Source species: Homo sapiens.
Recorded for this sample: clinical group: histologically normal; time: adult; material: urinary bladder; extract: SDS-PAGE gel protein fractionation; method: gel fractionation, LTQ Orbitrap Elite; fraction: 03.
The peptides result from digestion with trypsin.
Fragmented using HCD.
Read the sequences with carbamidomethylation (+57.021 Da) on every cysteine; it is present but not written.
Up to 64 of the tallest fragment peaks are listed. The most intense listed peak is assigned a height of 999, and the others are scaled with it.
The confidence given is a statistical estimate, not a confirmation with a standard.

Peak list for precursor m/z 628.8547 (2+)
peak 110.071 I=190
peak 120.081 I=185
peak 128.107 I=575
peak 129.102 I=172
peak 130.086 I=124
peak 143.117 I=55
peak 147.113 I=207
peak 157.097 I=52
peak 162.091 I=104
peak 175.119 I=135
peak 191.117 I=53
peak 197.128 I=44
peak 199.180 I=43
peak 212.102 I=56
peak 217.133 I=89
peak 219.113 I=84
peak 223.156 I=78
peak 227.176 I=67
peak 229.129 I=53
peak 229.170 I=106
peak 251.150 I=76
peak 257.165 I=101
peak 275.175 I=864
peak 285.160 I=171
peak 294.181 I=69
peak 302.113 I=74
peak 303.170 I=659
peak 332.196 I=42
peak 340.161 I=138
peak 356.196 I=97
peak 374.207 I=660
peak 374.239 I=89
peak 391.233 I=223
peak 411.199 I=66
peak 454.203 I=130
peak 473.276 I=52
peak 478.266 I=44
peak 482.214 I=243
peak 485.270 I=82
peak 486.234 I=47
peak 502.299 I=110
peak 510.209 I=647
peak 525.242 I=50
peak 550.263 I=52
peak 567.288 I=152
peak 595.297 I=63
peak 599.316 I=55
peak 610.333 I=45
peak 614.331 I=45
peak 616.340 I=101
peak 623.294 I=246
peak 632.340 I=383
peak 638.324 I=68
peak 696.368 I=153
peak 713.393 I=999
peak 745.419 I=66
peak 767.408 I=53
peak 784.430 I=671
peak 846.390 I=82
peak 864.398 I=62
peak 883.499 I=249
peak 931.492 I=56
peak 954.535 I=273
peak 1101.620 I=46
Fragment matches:
y1 147.113
y3 374.239
y4 502.299
y5 616.340
y6 713.393
y7 784.430
y8 883.499
y9 954.535
b2 303.170
b3 374.207
b4 473.276
y1-H2O 129.102
y1-NH3 130.086
y4-NH3 485.270
y5-NH3 599.316
y6-NH3 696.368
y7-NH3 767.408
b2-H2O 285.160
b3-H2O 356.196
a1 128.107
a2 275.175
internal-FA-CO 191.117
internal-PN 212.102
internal-FA 219.113
internal-PNQ 340.161
internal-APNQ 411.199
internal-PNQN 454.203
internal-PNQNL 567.288
immonium F 120.081
Best match: [Acetyl]-LFAVAPNQNLK
Match probability: 99%
Alternatives: none close
Modified residues: acetylation on the N-terminus
Elemental formula: C58H93N15O16
Mass error: +1.9 ppm
Explained intensity: 65%
Source protein: Collagen alpha-2(VI) chain (COL6A2, P12110)
Location: 187-197
Measured neutral mass: 1255.695 Da
Stretches of unproven order: L1-F2, N9-L10